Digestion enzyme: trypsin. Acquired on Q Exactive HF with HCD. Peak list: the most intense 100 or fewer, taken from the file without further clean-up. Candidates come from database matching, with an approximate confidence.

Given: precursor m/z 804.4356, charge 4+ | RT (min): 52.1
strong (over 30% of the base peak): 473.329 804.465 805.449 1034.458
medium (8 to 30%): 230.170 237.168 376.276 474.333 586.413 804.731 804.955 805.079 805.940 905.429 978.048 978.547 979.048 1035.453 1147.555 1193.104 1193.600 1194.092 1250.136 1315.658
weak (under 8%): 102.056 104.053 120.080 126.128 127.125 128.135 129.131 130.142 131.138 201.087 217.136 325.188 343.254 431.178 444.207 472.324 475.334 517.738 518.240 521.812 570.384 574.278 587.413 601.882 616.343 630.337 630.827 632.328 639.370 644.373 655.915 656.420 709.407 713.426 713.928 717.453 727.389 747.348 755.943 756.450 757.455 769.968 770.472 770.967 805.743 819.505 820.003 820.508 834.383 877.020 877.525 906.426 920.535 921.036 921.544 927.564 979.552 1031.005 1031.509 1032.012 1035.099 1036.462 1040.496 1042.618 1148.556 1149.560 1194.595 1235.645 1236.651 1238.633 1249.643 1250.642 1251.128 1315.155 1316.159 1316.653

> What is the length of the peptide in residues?
24 residues.

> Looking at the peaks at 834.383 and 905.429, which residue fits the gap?
With a residue mass of 71.037, alanine (A) matches the gap of 71.046.

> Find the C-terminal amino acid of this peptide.
Lysine, symbol K.

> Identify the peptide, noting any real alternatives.
(tmt)-IC(cam)EDSAEILDSDVLDRPLNIMIPK(tmt)
Confidence in the match: almost certain, 99%
Other candidates: none

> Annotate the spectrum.
- 376.28: y(1)+
- 473.33: y(2)+
- 237.17: y(2)++
- 586.41: y(3)+
- 717.45: y(4)+
- 655.92: y(9)++
- 713.43: y(10)++
- 769.97: y(11)++
- 819.51: y(12)++
- 877.02: y(13)++
- 920.54: y(14)++
- 978.05: y(15)++
- 343.25: b(1)+
- 632.33: b(3)+
- 747.35: b(4)+
- 834.38: b(5)+
- 905.43: b(6)+
- 1034.46: b(7)+
- 1147.56: b(8)+
- 1031.01: b(16)++
- 1193.10: b(19)++
- 1249.64: b(20)++
- 1315.16: b(21)++
- 927.56: y(6)-NH3+
- 201.09: int(AE)
- 325.19: int(PLN)
- 431.18: int(LDSD)
- 102.06: imm. E
- 104.05: imm. M
- 230.17: cleaved tag
- 126.13: reporter
- 127.13: reporter
- 128.14: reporter
- 129.13: reporter
- 130.14: reporter
- 131.14: reporter
- 474.33: y(2)+ M+1
- 475.33: y(2)+ M+2
- 587.41: y(3)+ M+1
- 656.42: y(9)++ M+1
- 713.93: y(10)++ M+1
- 770.47: y(11)++ M+1
- 770.97: y(11)++ M+2
- 820.00: y(12)++ M+1
- 820.51: y(12)++ M+2
- 877.53: y(13)++ M+1
- 906.43: b(6)+ M+1
- 921.04: y(14)++ M+1
- 921.54: y(14)++ M+2
- 978.55: y(15)++ M+1
- 979.05: y(15)++ M+2
- 979.55: y(15)++ M+3
- 1031.51: b(16)++ M+1
- 1032.01: b(16)++ M+2
- 1035.45: b(7)+ M+1
- 1036.46: b(7)+ M+2
- 1148.56: b(8)+ M+1
- 1149.56: b(8)+ M+2
- 1193.60: b(19)++ M+1
- 1194.09: b(19)++ M+2
- 1194.60: b(19)++ M+3
- 1250.14: b(20)++ M+1
- 1250.64: b(20)++ M+2
- 1315.66: b(21)++ M+1
- 1316.16: b(21)++ M+2
- 1316.65: b(21)++ M+3